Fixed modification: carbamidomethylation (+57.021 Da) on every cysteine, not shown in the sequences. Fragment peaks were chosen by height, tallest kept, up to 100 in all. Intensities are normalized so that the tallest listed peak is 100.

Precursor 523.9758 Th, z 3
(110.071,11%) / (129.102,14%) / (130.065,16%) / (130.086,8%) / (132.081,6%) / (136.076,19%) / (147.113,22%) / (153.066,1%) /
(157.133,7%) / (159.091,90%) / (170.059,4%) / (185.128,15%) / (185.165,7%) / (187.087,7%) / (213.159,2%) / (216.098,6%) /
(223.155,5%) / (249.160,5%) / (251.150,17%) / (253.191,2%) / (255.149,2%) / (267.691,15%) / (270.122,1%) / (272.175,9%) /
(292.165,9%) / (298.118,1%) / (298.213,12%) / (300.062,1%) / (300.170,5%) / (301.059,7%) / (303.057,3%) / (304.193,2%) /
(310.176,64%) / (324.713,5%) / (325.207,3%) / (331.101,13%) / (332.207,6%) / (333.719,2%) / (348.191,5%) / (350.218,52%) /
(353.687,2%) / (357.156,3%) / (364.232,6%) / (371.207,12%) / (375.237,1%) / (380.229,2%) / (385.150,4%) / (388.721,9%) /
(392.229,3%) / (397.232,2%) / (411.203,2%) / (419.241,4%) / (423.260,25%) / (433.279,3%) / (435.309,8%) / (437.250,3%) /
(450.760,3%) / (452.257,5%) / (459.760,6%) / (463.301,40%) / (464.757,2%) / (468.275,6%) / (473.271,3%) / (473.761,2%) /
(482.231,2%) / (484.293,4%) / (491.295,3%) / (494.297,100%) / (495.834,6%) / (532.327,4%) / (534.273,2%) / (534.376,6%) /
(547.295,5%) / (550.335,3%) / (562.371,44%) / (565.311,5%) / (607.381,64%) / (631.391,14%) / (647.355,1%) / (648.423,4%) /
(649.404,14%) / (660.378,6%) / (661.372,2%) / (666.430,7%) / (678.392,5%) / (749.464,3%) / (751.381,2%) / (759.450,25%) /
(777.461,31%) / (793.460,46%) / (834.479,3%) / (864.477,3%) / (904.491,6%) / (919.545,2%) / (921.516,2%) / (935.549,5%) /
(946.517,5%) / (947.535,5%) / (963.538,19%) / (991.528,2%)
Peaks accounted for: y1 147.113, y2 310.176, y3 423.260, y4 494.297, y5 607.381, y5 2+ 304.193, y6 793.460, y6 2+ 397.232, y7 921.516, b2 213.159, b3 350.218, b4 463.301, b5 562.371, b6 649.404, b6 2+ 325.207, b7 777.461, b8 963.538, y1-H2O 129.102, y1-NH3 130.086, y2-H2O 292.165, y6-NH3 2+ 388.721, y7-NH3 904.491, y8-NH3 991.528, b3-H2O 332.207, b6-H2O 631.391, b7-H2O 759.450, b7-H2O 2+ 380.229, b8-NH3 946.517, b8-H2O 2+ 473.271, b8-NH3 2+ 473.761, a2 185.165, a4 435.309, a5 534.376, a7 749.464, a8 935.549, int(IA-CO) 157.133, int(IA) 185.128, int(SQ) 216.098, int(LH-CO) 223.155, int(LH) 251.150, int(WI-CO) 272.175, int(IAL) 298.213, int(WI) 300.170, int(ALY) 348.191, int(LHL) 364.232, int(WIA) 371.207, int(HLVS) 437.250, int(WIAL) 484.293, Imm-H 110.071, Imm-Y 136.076, Imm-W 159.091
Rank 1: VLHLVSQWIALYK, 0.99
Molecular formula: C77H120N18O17 | Calculated monoisotopic mass: 1568.9079 Da | Error: -1.5 ppm | Explained intensity: 81% | Cleavages seen: 11 of 12 | From protein: Rap guanine nucleotide exchange factor 5 (RAPGEF5, Q92565) | Species: Homo sapiens

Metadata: The analysed material came from Homo sapiens. Enzyme: trypsin. For these spectra the fragmentation method was HCD.